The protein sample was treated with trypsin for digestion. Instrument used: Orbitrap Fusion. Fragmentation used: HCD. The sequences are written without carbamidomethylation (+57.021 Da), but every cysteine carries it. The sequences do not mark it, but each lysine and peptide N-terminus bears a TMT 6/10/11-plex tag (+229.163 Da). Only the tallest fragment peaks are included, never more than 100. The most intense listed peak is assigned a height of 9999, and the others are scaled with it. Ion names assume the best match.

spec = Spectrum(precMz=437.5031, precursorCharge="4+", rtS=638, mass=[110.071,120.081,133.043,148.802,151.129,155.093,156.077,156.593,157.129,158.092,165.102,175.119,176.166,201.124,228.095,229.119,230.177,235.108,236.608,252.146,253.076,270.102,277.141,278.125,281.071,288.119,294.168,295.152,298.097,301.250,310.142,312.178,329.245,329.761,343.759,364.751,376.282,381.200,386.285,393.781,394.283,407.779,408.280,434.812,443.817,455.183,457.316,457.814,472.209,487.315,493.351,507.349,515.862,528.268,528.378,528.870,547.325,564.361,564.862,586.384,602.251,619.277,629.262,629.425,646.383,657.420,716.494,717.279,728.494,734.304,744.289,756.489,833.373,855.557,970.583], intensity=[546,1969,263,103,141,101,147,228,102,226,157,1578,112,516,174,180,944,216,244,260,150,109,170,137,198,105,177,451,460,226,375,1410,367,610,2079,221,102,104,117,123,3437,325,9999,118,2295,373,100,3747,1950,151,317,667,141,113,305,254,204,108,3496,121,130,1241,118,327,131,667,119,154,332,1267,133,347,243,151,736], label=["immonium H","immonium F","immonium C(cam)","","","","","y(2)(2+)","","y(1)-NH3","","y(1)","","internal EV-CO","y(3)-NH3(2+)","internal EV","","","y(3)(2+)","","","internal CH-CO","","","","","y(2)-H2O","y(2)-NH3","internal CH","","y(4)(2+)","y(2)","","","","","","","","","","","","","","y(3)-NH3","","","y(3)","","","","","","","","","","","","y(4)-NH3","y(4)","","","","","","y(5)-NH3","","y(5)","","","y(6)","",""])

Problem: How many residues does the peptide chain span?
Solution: 10 amino acid residues.

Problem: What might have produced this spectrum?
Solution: VKEVVDFCHR
Assignment confidence: confident, 99%

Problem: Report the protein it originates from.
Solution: D-tagatose-1,6-bisphosphate aldolase subunit GatY (gatY, Q8X4R2), residues 117 to 126.